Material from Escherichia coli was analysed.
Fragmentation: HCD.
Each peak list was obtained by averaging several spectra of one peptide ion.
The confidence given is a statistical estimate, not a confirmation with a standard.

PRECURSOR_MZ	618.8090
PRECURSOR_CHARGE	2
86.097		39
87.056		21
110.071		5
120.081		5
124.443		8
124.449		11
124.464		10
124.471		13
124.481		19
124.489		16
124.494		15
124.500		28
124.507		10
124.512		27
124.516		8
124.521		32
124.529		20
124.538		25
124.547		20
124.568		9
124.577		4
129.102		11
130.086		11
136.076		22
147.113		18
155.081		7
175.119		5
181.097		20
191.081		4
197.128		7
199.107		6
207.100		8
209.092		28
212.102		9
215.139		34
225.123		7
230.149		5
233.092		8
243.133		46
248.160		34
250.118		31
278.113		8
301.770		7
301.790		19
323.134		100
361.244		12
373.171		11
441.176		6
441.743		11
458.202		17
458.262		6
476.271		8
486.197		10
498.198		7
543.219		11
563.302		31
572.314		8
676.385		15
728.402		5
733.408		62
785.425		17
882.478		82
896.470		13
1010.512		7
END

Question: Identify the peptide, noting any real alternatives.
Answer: EPNYGLSDITK (confidence 99%)

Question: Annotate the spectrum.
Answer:
m/z 147.113: y1 +K
m/z 248.160: y2 +T
m/z 361.244: y3 +I
m/z 476.271: y4 +D
m/z 563.302: y5 +S
m/z 676.385: y6 +L
m/z 733.408: y7 +G
m/z 896.470: y8 +Y
m/z 1010.512: y9 +N
m/z 129.102: y1-H2O
m/z 130.086: y1-NH3
m/z 230.149: y2-H2O
m/z 458.262: y4-H2O
m/z 209.092: b2-H2O
m/z 323.134: b3-H2O
m/z 486.197: b4-H2O
m/z 543.219: b5-H2O
m/z 199.107: a2
m/z 373.171: int. GLSD
m/z 86.097: immonium L/I
m/z 87.056: immonium N
m/z 136.076: immonium Y

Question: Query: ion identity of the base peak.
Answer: m/z 323.134 is labelled b3-H2O, which refers to the first 3 residues (EPN), charge 1+ after loss of water.

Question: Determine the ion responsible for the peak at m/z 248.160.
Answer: At m/z 248.160 the ion is y2, which denotes the last 2 residues (TK), charge 1+.